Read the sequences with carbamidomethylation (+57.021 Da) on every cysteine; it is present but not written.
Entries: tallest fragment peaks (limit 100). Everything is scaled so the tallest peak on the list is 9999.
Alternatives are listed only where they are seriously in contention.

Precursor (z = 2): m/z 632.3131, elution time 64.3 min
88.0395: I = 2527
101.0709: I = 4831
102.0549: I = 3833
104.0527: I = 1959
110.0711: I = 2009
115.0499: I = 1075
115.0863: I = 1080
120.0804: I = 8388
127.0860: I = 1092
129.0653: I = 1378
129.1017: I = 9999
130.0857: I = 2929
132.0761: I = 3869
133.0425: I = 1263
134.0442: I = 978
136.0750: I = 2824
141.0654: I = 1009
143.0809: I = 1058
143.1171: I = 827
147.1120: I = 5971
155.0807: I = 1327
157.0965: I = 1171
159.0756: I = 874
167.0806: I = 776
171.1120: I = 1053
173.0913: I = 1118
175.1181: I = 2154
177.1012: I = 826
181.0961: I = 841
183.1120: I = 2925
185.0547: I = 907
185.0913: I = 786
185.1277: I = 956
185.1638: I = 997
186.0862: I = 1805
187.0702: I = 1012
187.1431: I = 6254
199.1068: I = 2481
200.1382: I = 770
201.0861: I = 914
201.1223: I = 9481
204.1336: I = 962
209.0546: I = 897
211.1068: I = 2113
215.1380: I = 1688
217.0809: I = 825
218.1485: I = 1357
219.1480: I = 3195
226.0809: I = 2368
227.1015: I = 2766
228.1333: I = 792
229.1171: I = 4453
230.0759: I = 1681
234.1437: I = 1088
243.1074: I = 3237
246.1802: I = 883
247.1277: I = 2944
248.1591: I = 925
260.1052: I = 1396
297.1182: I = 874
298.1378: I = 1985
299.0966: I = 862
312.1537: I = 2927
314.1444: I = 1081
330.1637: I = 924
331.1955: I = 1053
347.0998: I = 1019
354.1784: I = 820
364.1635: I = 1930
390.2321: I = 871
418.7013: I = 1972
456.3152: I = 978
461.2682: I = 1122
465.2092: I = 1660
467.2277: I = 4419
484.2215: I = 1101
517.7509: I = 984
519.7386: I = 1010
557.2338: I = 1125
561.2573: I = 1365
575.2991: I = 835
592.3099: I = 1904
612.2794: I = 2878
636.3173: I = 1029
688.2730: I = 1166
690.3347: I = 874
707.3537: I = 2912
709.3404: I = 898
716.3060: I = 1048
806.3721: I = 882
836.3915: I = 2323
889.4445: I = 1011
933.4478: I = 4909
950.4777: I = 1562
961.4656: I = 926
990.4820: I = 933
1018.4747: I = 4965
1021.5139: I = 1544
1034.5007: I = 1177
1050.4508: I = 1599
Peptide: NQANMLMAAATK
Confidence: confident, 98%
Formula: C51H90N16O17S2
Precursor error: +0.4 ppm
Cleavages seen: 7 of 11
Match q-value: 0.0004
Protein match: Diacylglycerol kinase (DGKA, A0A671YK00)
Measured neutral mass: 1262.612 Da
Order not shown by the fragments: N1-Q2, N4-L6
Ion assignments:
mz,ion
129.1017,y1-H2O
147.1120,y1
933.4478,y9-NH3
101.0709,imm(Q)
467.2277,y9-NH3^2
243.1074,b2
130.0857,y1-NH3
226.0809,b2-NH3
104.0527,imm(M)
592.3099,y6
950.4777,y9
1021.5139,y10
461.2682,y5
314.1444,b3
248.1591,y2
297.1182,b3-NH3
390.2321,y4
Probably mixed in: EVTPEAMQMVK [z=2] - b2 229.1171, y2 246.1802, b3 330.1637, y5 636.3173, y6 707.3537, y7 836.3915, y9 1034.5007

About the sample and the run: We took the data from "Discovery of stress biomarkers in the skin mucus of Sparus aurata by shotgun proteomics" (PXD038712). Material from Sparus aurata was analysed. Sample details: material: skin mucus; treatment: repeated net-handling. The digesting enzyme was trypsin. Instrument of acquisition: Q Exactive.